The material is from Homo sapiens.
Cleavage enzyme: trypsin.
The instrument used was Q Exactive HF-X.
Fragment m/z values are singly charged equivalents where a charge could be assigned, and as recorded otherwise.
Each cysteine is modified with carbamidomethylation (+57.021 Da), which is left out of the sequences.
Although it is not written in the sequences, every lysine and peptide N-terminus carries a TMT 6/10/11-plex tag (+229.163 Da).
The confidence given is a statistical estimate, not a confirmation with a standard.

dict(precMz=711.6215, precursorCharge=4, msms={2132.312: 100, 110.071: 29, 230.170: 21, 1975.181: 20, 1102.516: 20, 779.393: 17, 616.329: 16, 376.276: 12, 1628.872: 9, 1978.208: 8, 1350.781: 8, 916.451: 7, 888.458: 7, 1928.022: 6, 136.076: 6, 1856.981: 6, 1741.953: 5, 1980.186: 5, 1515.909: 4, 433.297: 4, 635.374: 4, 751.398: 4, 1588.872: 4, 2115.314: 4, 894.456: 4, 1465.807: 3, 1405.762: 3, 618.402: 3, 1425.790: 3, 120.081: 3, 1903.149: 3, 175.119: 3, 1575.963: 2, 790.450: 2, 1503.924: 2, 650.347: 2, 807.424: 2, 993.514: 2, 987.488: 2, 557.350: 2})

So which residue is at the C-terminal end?
It is lysine (K).

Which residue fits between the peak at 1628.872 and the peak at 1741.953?
Gap: 113.081 | Match: leucine or isoleucine (L/I) | Residue mass: 113.084

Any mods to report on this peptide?
No, nothing to report.

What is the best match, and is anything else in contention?
WAEYHADIYDKVSGDMQK
P(correct): 99%

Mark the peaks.
110.071 -> Imm-H; 136.076 -> Imm-Y; 230.170 -> cleaved tag; 376.276 -> y1; 616.329 -> b3; 635.374 -> y3; 751.398 -> a4; 779.393 -> b4; 807.424 -> y5; 888.458 -> a5; 894.456 -> y6; 916.451 -> b5; 987.488 -> b6; 993.514 -> y7; 1102.516 -> b7; 1350.781 -> y8; 1465.807 -> y9; 1628.872 -> y10; 1741.953 -> y11; 1856.981 -> y12; 1928.022 -> y13

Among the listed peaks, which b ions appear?
b3, b4, b5, b6 and b7.

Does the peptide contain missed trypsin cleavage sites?
Missed after K11; count 1.